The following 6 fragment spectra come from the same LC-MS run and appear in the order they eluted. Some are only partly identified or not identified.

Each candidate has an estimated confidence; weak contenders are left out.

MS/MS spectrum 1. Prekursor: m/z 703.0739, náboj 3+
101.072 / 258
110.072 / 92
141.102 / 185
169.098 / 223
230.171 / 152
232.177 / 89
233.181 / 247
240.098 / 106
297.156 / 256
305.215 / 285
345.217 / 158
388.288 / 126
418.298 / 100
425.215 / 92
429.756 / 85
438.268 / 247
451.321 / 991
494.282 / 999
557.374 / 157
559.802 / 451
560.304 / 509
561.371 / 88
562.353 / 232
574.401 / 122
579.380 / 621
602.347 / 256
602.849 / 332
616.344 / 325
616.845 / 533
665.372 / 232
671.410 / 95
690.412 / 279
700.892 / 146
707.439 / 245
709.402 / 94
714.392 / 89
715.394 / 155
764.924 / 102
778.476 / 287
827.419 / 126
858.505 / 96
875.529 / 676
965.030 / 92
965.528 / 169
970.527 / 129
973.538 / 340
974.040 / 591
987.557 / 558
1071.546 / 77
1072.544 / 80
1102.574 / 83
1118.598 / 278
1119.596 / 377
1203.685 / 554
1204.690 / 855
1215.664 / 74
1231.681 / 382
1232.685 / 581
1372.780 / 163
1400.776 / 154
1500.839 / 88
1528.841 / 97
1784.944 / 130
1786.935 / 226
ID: [TMTpro]-LRPGGSDMLPAQQK[TMTpro] selected as M+1
How sure: confident, 99%
Organism: Homo sapiens; Measured neutral mass: 2106.200 Da (M+1 peak)
Ions assigned:
101.072 / 258 [imm. Q]
110.072 / 92 [n/a]
141.102 / 185 [internal-PA-CO]
169.098 / 223 [internal-PA]
230.171 / 152 [n/a]
232.177 / 89 [n/a]
233.181 / 247 [n/a]
240.098 / 106 [n/a]
297.156 / 256 [internal-PAQ]
305.215 / 285 [cleaved tag]
345.217 / 158 [n/a]
388.288 / 126 [n/a]
418.298 / 100 [b1]
425.215 / 92 [internal-PAQQ]
429.756 / 85 [y5-NH3^2]
438.268 / 247 [y5^2]
451.321 / 991 [y1]
494.282 / 999 [b7^2]
557.374 / 157 [b2-NH3]
559.802 / 451 [b8^2]
560.304 / 509 [b8^2 isotope]
561.371 / 88 [y2-H2O]
562.353 / 232 [y2-NH3]
574.401 / 122 [b2]
579.380 / 621 [y2]
602.347 / 256 [n/a]
602.849 / 332 [n/a]
616.344 / 325 [b9^2]
616.845 / 533 [b9^2 isotope]
665.372 / 232 [n/a]
671.410 / 95 [n/a]
690.412 / 279 [y3-NH3]
700.892 / 146 [n/a]
707.439 / 245 [y3]
709.402 / 94 [n/a]
714.392 / 89 [n/a]
715.394 / 155 [n/a]
764.924 / 102 [n/a]
778.476 / 287 [y4]
827.419 / 126 [n/a]
858.505 / 96 [y5-NH3]
875.529 / 676 [y5]
965.030 / 92 [n/a]
965.528 / 169 [n/a]
970.527 / 129 [b7-NH3]
973.538 / 340 [n/a]
974.040 / 591 [n/a]
987.557 / 558 [b7]
1071.546 / 77 [n/a]
1072.544 / 80 [n/a]
1102.574 / 83 [n/a]
1118.598 / 278 [b8]
1119.596 / 377 [b8 isotope]
1203.685 / 554 [a9]
1204.690 / 855 [a9 isotope]
1215.664 / 74 [n/a]
1231.681 / 382 [b9]
1232.685 / 581 [b9 isotope]
1372.780 / 163 [n/a]
1400.776 / 154 [n/a]
1500.839 / 88 [n/a]
1528.841 / 97 [n/a]
1784.944 / 130 [n/a]
1786.935 / 226 [n/a]

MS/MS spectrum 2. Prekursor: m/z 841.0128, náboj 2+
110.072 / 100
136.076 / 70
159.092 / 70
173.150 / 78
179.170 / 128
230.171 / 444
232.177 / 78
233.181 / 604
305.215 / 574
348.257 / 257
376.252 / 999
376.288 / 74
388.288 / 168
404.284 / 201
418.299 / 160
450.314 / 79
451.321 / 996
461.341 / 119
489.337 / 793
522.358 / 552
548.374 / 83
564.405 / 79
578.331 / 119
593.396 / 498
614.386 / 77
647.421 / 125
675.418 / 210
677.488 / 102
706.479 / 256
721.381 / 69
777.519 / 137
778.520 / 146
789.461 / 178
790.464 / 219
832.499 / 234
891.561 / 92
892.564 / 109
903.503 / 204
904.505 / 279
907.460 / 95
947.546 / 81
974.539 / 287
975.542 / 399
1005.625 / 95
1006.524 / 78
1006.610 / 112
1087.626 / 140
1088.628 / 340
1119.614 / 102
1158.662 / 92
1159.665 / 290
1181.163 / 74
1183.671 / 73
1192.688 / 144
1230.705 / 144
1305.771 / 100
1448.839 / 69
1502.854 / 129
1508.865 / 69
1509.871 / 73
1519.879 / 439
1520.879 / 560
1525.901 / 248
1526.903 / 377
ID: [TMTpro]-ALWNNALAAK[TMTpro] selected as M+1
How sure: confident, 99%
Organism: Homo sapiens; Measured neutral mass: 1680.011 Da (M+1 peak)
Ions assigned:
110.072 / 100 [n/a]
136.076 / 70 [n/a]
159.092 / 70 [imm. W]
173.150 / 78 [n/a]
179.170 / 128 [n/a]
230.171 / 444 [n/a]
232.177 / 78 [n/a]
233.181 / 604 [n/a]
305.215 / 574 [cleaved tag]
348.257 / 257 [a1]
376.252 / 999 [b1]
376.288 / 74 [n/a]
388.288 / 168 [n/a]
404.284 / 201 [n/a]
418.299 / 160 [n/a]
450.314 / 79 [n/a]
451.321 / 996 [y1]
461.341 / 119 [a2]
489.337 / 793 [b2]
522.358 / 552 [y2]
548.374 / 83 [n/a]
564.405 / 79 [n/a]
578.331 / 119 [n/a]
593.396 / 498 [y3]
614.386 / 77 [n/a]
647.421 / 125 [a3]
675.418 / 210 [b3]
677.488 / 102 [n/a]
706.479 / 256 [y4]
721.381 / 69 [n/a]
777.519 / 137 [y5]
778.520 / 146 [y5 isotope]
789.461 / 178 [b4]
790.464 / 219 [b4 isotope]
832.499 / 234 [n/a]
891.561 / 92 [y6]
892.564 / 109 [y6 isotope]
903.503 / 204 [b5]
904.505 / 279 [b5 isotope]
907.460 / 95 [n/a]
947.546 / 81 [n/a]
974.539 / 287 [b6]
975.542 / 399 [b6 isotope]
1005.625 / 95 [n/a]
1006.524 / 78 [n/a]
1006.610 / 112 [n/a]
1087.626 / 140 [b7]
1088.628 / 340 [b7 isotope]
1119.614 / 102 [n/a]
1158.662 / 92 [b8]
1159.665 / 290 [b8 isotope]
1181.163 / 74 [n/a]
1183.671 / 73 [n/a]
1192.688 / 144 [n/a]
1230.705 / 144 [n/a]
1305.771 / 100 [n/a]
1448.839 / 69 [n/a]
1502.854 / 129 [n/a]
1508.865 / 69 [n/a]
1509.871 / 73 [n/a]
1519.879 / 439 [n/a]
1520.879 / 560 [n/a]
1525.901 / 248 [n/a]
1526.903 / 377 [n/a]

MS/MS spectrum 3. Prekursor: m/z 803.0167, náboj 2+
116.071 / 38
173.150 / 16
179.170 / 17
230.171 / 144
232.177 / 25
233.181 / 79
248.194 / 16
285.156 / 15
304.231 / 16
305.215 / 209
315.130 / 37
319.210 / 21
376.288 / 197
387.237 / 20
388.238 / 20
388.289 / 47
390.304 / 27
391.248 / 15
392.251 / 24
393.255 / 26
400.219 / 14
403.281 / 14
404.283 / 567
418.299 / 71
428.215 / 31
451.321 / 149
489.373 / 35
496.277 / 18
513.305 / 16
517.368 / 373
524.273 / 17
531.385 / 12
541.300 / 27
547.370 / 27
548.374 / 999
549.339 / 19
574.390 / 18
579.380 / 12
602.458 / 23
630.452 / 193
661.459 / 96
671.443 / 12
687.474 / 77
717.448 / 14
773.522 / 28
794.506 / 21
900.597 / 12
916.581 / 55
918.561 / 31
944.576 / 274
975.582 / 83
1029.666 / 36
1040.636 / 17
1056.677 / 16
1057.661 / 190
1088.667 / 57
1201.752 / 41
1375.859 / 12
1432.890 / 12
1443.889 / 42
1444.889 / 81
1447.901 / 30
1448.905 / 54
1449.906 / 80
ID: [TMTpro]-VILGNE[Methyl]LPK[TMTpro]
How sure: fairly confident, 90%
Organism: Homo sapiens; Measured neutral mass: 1604.019 Da
Ions assigned:
116.071 / 38 [n/a]
173.150 / 16 [n/a]
179.170 / 17 [n/a]
230.171 / 144 [n/a]
232.177 / 25 [n/a]
233.181 / 79 [n/a]
248.194 / 16 [n/a]
285.156 / 15 [internal-LGN]
304.231 / 16 [n/a]
305.215 / 209 [cleaved tag]
315.130 / 37 [internal-GNE[Methyl]]
319.210 / 21 [n/a]
376.288 / 197 [a1]
387.237 / 20 [n/a]
388.238 / 20 [n/a]
388.289 / 47 [n/a]
390.304 / 27 [n/a]
391.248 / 15 [n/a]
392.251 / 24 [n/a]
393.255 / 26 [n/a]
400.219 / 14 [n/a]
403.281 / 14 [n/a]
404.283 / 567 [b1]
418.299 / 71 [n/a]
428.215 / 31 [internal-LGNE[Methyl]]
451.321 / 149 [y1]
489.373 / 35 [a2]
496.277 / 18 [n/a]
513.305 / 16 [n/a]
517.368 / 373 [b2]
524.273 / 17 [n/a]
531.385 / 12 [n/a]
541.300 / 27 [n/a]
547.370 / 27 [n/a]
548.374 / 999 [y2]
549.339 / 19 [n/a]
574.390 / 18 [n/a]
579.380 / 12 [n/a]
602.458 / 23 [a3]
630.452 / 193 [b3]
661.459 / 96 [y3]
671.443 / 12 [n/a]
687.474 / 77 [b4]
717.448 / 14 [n/a]
773.522 / 28 [n/a]
794.506 / 21 [p-NH3^2]
900.597 / 12 [n/a]
916.581 / 55 [a6]
918.561 / 31 [y5]
944.576 / 274 [b6]
975.582 / 83 [y6]
1029.666 / 36 [a7]
1040.636 / 17 [b7-NH3]
1056.677 / 16 [n/a]
1057.661 / 190 [b7]
1088.667 / 57 [y7]
1201.752 / 41 [y8]
1375.859 / 12 [n/a]
1432.890 / 12 [n/a]
1443.889 / 42 [n/a]
1444.889 / 81 [n/a]
1447.901 / 30 [n/a]
1448.905 / 54 [n/a]
1449.906 / 80 [n/a]

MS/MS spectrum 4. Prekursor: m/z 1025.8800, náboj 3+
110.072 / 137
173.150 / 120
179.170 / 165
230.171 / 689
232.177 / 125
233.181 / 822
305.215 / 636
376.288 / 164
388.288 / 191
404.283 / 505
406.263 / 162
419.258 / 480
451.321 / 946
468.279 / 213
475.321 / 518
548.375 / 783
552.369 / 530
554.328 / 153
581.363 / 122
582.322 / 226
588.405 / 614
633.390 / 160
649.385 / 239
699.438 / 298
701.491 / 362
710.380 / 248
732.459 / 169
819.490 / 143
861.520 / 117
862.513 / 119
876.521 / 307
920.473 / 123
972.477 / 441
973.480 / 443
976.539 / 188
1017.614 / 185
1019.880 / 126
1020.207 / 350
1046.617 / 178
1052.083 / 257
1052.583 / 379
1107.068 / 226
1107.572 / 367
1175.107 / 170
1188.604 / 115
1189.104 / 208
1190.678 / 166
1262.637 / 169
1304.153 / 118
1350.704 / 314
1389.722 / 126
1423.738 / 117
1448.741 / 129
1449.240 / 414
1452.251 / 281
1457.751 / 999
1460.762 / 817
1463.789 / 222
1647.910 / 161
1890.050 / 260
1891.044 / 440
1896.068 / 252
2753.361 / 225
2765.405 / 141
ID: [TMTpro]-NYQFDFLRPQ[Deamidated]HSLFNYFTK[TMTpro] selected as M+1
How sure: leaning, 70%
Also possible: [TMTpro]-NYQFDFLRPQHSLFNYFTK[TMTpro] selected as M+2, doubtful, 15%; [TMTpro]-NYQFDFLRPQHSLFN[Deamidated]YFTK[TMTpro] selected as M+1, doubtful, 5%
A deamidated peptide is hard to tell from a heavier isotope of the unmodified one.
Organism: Homo sapiens; Measured neutral mass: 3074.618 Da (M+1 peak)
Ions assigned for the leading candidate:
110.072 / 137 [imm. H]
173.150 / 120 [n/a]
179.170 / 165 [n/a]
230.171 / 689 [n/a]
232.177 / 125 [n/a]
233.181 / 822 [n/a]
305.215 / 636 [cleaved tag]
376.288 / 164 [n/a]
388.288 / 191 [n/a]
404.283 / 505 [n/a]
406.263 / 162 [n/a]
419.258 / 480 [b1]
451.321 / 946 [y1]
468.279 / 213 [n/a]
475.321 / 518 [n/a]
548.375 / 783 [n/a]
552.369 / 530 [y2]
554.328 / 153 [a2]
581.363 / 122 [n/a]
582.322 / 226 [b2]
588.405 / 614 [n/a]
633.390 / 160 [n/a]
649.385 / 239 [n/a]
699.438 / 298 [y3]
701.491 / 362 [n/a]
710.380 / 248 [b3]
732.459 / 169 [n/a]
819.490 / 143 [n/a]
861.520 / 117 [n/a]
862.513 / 119 [n/a]
876.521 / 307 [n/a]
920.473 / 123 [n/a]
972.477 / 441 [b5]
973.480 / 443 [b5 isotope]
976.539 / 188 [y5]
1017.614 / 185 [n/a]
1019.880 / 126 [n/a]
1020.207 / 350 [n/a]
1046.617 / 178 [n/a]
1052.083 / 257 [y14^2]
1052.583 / 379 [y14^2 isotope]
1107.068 / 226 [b15^2]
1107.572 / 367 [b15^2 isotope]
1175.107 / 170 [n/a]
1188.604 / 115 [b16^2]
1189.104 / 208 [b16^2 isotope]
1190.678 / 166 [n/a]
1262.637 / 169 [n/a]
1304.153 / 118 [n/a]
1350.704 / 314 [n/a]
1389.722 / 126 [n/a]
1423.738 / 117 [n/a]
1448.741 / 129 [n/a]
1449.240 / 414 [n/a]
1452.251 / 281 [n/a]
1457.751 / 999 [n/a]
1460.762 / 817 [n/a]
1463.789 / 222 [n/a]
1647.910 / 161 [n/a]
1890.050 / 260 [n/a]
1891.044 / 440 [n/a]
1896.068 / 252 [n/a]
2753.361 / 225 [n/a]
2765.405 / 141 [n/a]

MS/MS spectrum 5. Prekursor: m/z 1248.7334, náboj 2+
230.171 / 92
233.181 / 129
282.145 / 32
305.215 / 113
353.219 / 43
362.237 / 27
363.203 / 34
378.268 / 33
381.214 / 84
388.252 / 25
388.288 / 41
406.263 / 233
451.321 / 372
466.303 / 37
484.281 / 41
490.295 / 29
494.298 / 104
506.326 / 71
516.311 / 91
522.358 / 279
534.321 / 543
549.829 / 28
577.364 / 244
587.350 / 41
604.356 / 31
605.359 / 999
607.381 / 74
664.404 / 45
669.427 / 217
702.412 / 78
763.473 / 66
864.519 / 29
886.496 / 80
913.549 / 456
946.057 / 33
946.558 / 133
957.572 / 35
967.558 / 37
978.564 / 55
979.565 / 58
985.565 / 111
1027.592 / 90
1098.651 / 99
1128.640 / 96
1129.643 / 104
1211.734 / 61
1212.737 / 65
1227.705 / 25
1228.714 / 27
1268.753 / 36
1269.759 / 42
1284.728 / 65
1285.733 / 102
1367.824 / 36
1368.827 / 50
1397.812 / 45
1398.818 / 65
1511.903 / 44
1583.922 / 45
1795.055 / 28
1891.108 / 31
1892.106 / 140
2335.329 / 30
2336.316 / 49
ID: [TMTpro]-TQAPPSVILGVTNPFFAK[TMTpro] selected as M+1
How sure: confident, 99%
Organism: Homo sapiens; Measured neutral mass: 2495.452 Da (M+1 peak)
Ions assigned:
230.171 / 92 [n/a]
233.181 / 129 [n/a]
282.145 / 32 [internal-PPS]
305.215 / 113 [cleaved tag]
353.219 / 43 [n/a]
362.237 / 27 [n/a]
363.203 / 34 [n/a]
378.268 / 33 [a1]
381.214 / 84 [internal-PPSV]
388.252 / 25 [n/a]
388.288 / 41 [n/a]
406.263 / 233 [b1]
451.321 / 372 [y1]
466.303 / 37 [n/a]
484.281 / 41 [n/a]
490.295 / 29 [n/a]
494.298 / 104 [internal-PPSVI]
506.326 / 71 [a2]
516.311 / 91 [b2-H2O]
522.358 / 279 [y2]
534.321 / 543 [b2]
549.829 / 28 [n/a]
577.364 / 244 [a3]
587.350 / 41 [b3-H2O]
604.356 / 31 [n/a]
605.359 / 999 [b3]
607.381 / 74 [internal-PPSVIL]
664.404 / 45 [n/a]
669.427 / 217 [y3]
702.412 / 78 [b4]
763.473 / 66 [n/a]
864.519 / 29 [n/a]
886.496 / 80 [b6]
913.549 / 456 [y5]
946.057 / 33 [y15^2]
946.558 / 133 [y15^2 isotope]
957.572 / 35 [a7]
967.558 / 37 [b7-H2O]
978.564 / 55 [n/a]
979.565 / 58 [n/a]
985.565 / 111 [b7]
1027.592 / 90 [y6]
1098.651 / 99 [b8]
1128.640 / 96 [y7]
1129.643 / 104 [y7 isotope]
1211.734 / 61 [b9]
1212.737 / 65 [b9 isotope]
1227.705 / 25 [y8]
1228.714 / 27 [y8 isotope]
1268.753 / 36 [b10]
1269.759 / 42 [b10 isotope]
1284.728 / 65 [y9]
1285.733 / 102 [y9 isotope]
1367.824 / 36 [b11]
1368.827 / 50 [b11 isotope]
1397.812 / 45 [y10]
1398.818 / 65 [y10 isotope]
1511.903 / 44 [n/a]
1583.922 / 45 [n/a]
1795.055 / 28 [n/a]
1891.108 / 31 [y15]
1892.106 / 140 [y15 isotope]
2335.329 / 30 [n/a]
2336.316 / 49 [n/a]

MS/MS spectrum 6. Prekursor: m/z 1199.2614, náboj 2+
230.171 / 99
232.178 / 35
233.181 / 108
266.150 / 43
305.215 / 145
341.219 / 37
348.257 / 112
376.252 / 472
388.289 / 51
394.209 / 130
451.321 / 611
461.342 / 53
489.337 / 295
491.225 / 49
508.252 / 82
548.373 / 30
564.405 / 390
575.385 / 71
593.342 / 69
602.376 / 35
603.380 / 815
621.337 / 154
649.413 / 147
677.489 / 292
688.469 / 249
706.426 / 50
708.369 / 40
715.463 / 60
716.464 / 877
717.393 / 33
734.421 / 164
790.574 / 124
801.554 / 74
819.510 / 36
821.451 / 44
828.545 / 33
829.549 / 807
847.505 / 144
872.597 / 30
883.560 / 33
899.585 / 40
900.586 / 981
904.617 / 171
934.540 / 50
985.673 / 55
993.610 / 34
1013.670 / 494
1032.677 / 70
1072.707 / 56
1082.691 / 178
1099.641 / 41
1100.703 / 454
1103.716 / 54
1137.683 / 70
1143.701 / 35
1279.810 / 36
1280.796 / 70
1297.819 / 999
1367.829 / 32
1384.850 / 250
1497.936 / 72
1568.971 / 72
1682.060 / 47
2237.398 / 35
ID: [TMTpro]-ALNILALSPPAQNLLLK[TMTpro]
How sure: confident, 99%
Organism: Homo sapiens; Measured neutral mass: 2396.508 Da; Peptide ends: one end was not made by the enzyme
Ions assigned:
230.171 / 99 [n/a]
232.178 / 35 [n/a]
233.181 / 108 [n/a]
266.150 / 43 [internal-PPA]
305.215 / 145 [cleaved tag]
341.219 / 37 [internal-LNI]
348.257 / 112 [a1]
376.252 / 472 [b1]
388.289 / 51 [n/a]
394.209 / 130 [internal-PPAQ]
451.321 / 611 [y1]
461.342 / 53 [a2]
489.337 / 295 [b2]
491.225 / 49 [n/a]
508.252 / 82 [internal-PPAQN]
548.373 / 30 [n/a]
564.405 / 390 [y2]
575.385 / 71 [a3]
593.342 / 69 [n/a]
602.376 / 35 [n/a]
603.380 / 815 [b3]
621.337 / 154 [internal-PPAQNL]
649.413 / 147 [y9^2]
677.489 / 292 [y3]
688.469 / 249 [a4]
706.426 / 50 [n/a]
708.369 / 40 [n/a]
715.463 / 60 [n/a]
716.464 / 877 [b4]
717.393 / 33 [n/a]
734.421 / 164 [n/a]
790.574 / 124 [y4]
801.554 / 74 [a5]
819.510 / 36 [n/a]
821.451 / 44 [n/a]
828.545 / 33 [n/a]
829.549 / 807 [b5]
847.505 / 144 [n/a]
872.597 / 30 [a6]
883.560 / 33 [b6-NH3]
899.585 / 40 [n/a]
900.586 / 981 [b6]
904.617 / 171 [y5]
934.540 / 50 [n/a]
985.673 / 55 [a7]
993.610 / 34 [n/a]
1013.670 / 494 [b7]
1032.677 / 70 [y6]
1072.707 / 56 [a8]
1082.691 / 178 [b8-H2O]
1099.641 / 41 [n/a]
1100.703 / 454 [b8]
1103.716 / 54 [y7]
1137.683 / 70 [n/a]
1143.701 / 35 [n/a]
1279.810 / 36 [n/a]
1280.796 / 70 [y9-NH3]
1297.819 / 999 [y9]
1367.829 / 32 [y10-NH3]
1384.850 / 250 [y10]
1497.936 / 72 [y11]
1568.971 / 72 [y12]
1682.060 / 47 [y13]
2237.398 / 35 [n/a]

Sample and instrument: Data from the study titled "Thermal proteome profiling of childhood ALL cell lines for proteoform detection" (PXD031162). The origin of the sample is Homo sapiens. Experimental condition: material: cells; health: childhood B cell precursor acute lymphoblastic leukemia; extract: soluble protein after heat treatment; fraction: 56. The peptides come from proteins digested with trypsin. Recorded with HCD fragmentation (instrument: Q Exactive HF).